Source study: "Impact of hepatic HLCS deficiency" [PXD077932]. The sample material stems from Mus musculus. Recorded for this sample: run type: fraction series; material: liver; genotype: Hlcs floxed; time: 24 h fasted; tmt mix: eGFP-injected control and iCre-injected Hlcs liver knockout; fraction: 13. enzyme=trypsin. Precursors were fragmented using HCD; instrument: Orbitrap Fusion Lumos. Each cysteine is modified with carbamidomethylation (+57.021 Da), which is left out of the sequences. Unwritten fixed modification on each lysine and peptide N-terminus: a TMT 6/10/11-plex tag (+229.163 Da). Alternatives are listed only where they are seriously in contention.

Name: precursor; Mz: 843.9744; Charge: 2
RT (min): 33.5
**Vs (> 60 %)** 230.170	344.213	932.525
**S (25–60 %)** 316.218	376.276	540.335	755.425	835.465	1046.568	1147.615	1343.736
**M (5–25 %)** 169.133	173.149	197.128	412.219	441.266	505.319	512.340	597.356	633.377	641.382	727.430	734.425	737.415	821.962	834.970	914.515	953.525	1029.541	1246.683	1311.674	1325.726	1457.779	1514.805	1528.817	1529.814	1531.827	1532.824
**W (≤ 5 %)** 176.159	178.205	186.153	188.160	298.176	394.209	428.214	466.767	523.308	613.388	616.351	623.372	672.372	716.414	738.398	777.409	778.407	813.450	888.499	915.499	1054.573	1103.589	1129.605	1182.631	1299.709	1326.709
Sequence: NPVTNPTTQEK
Conf.: 0.99
Not ruled out: none close
Chemical formula: C67[13C]8H125N17[15N]2O24 | Monoisotopic mass: 1685.9354 Da | Precursor mass error: -0.7 ppm | Cleavages seen: 10 of 10 | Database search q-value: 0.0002 | Observed mass: 1685.934 Da
Matched peaks:
932.525 y6
344.213 b1
230.170 cleaved tag
1343.736 y10
755.425 b5
1147.615 y8
540.335 b3
376.276 y1
835.465 y5
316.218 a1
1046.568 y7
641.382 b4
734.425 y4
512.340 a3
441.266 b2
505.319 y2
633.377 y3
737.415 b5-H2O
727.430 a5
914.515 y6-H2O
834.970 parent-H2O++
412.219 internal PVTN
169.133 internal PV-CO
1029.541 y7-NH3
953.525 b7
1246.683 y9
1311.674 b10
1325.726 y10-H2O
197.128 internal PV
616.351 y3-NH3
1326.709 y10-NH3
1054.573 b8
623.372 b4-H2O
1129.605 y8-H2O
466.767 y6++
613.388 a4
738.398 b5-NH3
298.176 internal PVT
1182.631 b9
672.372 y10++
915.499 y6-NH3
428.214 internal PTTQ
523.308 b3-NH3
716.414 y4-H2O